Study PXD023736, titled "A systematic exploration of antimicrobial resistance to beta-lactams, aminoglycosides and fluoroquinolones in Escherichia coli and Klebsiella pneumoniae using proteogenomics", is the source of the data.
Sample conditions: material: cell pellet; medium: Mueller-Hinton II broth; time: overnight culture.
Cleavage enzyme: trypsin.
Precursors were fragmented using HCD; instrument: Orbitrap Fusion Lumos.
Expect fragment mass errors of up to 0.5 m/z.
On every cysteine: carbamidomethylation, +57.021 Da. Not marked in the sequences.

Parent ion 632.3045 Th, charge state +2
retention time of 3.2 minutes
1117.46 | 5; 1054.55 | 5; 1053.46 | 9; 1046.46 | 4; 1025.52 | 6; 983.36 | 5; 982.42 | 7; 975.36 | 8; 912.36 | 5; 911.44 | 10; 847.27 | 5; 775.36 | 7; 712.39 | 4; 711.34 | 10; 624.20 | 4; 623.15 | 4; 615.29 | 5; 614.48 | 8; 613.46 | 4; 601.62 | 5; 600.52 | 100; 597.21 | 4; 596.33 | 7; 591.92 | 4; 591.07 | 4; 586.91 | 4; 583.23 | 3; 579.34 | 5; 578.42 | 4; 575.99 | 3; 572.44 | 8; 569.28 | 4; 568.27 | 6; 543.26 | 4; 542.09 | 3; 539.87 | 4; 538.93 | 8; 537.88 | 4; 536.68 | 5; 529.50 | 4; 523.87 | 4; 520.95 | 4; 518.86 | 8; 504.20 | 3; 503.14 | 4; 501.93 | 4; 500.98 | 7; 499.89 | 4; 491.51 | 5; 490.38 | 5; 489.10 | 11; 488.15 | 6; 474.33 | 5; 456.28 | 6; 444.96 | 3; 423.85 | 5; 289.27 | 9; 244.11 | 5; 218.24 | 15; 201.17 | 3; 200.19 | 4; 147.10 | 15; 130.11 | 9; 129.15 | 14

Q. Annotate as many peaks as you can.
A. 147.10 (y1), 218.24 (y2), 129.15 (y1-H2O), 489.10 (y5), 289.27 (y3), 975.36 (b9), 775.36 (b7), 456.28 (b4-H2O), 1117.46 (b11), 474.33 (b4), 847.27 (y9), 1046.46 (b10), 200.19 (y2-H2O)

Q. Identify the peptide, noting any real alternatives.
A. IM[Oxidation]RGEGDAEAAK - 99%

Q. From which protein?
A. Modulator of FtsH protease HflC (hflC, P0ABC5), residues 270 to 281.